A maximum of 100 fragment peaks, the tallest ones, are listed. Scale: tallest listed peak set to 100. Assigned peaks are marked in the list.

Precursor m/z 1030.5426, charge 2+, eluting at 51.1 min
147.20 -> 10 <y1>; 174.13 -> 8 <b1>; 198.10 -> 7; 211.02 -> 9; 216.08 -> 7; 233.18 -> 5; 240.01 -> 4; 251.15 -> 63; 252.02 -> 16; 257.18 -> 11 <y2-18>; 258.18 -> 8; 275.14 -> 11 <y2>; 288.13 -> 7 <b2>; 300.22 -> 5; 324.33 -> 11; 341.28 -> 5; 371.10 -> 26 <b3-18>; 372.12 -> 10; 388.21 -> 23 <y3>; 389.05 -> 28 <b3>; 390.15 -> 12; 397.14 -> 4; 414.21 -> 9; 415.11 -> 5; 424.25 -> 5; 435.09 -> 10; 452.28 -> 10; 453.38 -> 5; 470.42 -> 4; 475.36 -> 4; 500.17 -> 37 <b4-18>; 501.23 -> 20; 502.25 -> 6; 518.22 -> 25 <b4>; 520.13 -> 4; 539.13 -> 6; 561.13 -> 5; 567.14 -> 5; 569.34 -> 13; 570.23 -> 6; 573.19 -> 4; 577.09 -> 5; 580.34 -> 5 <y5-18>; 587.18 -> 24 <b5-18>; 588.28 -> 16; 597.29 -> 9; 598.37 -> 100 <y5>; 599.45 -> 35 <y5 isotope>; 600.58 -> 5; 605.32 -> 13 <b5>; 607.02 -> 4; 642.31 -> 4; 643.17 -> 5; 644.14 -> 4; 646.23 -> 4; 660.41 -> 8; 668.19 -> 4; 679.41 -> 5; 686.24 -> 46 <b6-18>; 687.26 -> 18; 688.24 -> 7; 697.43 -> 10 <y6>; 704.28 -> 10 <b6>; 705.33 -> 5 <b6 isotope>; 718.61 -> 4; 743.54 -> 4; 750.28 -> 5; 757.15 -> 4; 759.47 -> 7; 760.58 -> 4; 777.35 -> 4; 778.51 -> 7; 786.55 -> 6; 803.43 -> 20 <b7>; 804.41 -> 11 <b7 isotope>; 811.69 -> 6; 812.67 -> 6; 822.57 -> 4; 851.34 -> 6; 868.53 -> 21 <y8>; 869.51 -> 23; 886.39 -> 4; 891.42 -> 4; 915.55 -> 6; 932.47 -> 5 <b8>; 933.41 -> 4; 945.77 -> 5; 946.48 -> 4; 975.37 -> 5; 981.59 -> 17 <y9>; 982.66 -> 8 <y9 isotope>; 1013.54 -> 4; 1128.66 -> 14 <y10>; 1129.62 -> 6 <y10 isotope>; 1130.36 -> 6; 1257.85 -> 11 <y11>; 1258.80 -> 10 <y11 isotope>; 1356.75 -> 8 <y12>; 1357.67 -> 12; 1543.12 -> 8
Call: [+42.0106]-MNTESVVEFLGNVPLLQK, very strong
Molecular formula: C92H150N22O29S; Explained intensity: 51%; Bond coverage: 15 of 17; Order not shown by the fragments: G11-N12, P14-L15

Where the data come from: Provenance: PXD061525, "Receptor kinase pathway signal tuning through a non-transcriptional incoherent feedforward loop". organism=Arabidopsis thaliana. The enzyme used for digestion was trypsin. The instrument used was Orbitrap Fusion. Fragment tolerance: 0.5 m/z.